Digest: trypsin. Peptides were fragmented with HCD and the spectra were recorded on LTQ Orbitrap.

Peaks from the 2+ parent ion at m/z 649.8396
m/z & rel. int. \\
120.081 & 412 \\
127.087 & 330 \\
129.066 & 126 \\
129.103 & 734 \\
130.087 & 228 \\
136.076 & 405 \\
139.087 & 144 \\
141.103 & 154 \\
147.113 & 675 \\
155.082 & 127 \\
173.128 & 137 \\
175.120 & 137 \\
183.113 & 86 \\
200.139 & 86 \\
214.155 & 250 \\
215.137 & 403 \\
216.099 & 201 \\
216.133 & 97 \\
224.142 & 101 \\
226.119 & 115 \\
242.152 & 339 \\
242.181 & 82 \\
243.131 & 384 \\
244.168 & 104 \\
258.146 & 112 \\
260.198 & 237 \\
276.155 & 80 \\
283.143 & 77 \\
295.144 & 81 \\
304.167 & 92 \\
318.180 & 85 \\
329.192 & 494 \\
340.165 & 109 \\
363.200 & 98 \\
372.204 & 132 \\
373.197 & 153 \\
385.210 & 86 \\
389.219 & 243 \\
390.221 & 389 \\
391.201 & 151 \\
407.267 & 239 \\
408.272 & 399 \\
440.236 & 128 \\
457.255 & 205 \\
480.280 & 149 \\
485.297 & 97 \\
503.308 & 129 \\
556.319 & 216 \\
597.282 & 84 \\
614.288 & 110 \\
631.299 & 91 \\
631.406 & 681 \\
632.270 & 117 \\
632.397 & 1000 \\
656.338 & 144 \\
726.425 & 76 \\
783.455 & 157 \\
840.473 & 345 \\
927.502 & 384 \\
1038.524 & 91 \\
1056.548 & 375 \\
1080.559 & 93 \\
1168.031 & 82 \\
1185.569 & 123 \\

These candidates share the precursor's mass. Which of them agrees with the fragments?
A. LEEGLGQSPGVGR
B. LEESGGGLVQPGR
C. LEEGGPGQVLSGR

Option B. How many b and y ions match? 5 for A, 11 for B and 5 for C.

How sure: 99%
Annotation: 175.120 [y1] | 215.137 [a2] | 243.131 [b2] | 283.143 [internal QPG] | 329.192 [y3] | 457.255 [y4] | 556.319 [y5] | 726.425 [y7] | 783.455 [y8] | 840.473 [y9] | 927.502 [y10] | 1038.524 [y11-H2O] | 1056.548 [y11] | 1185.569 [y12]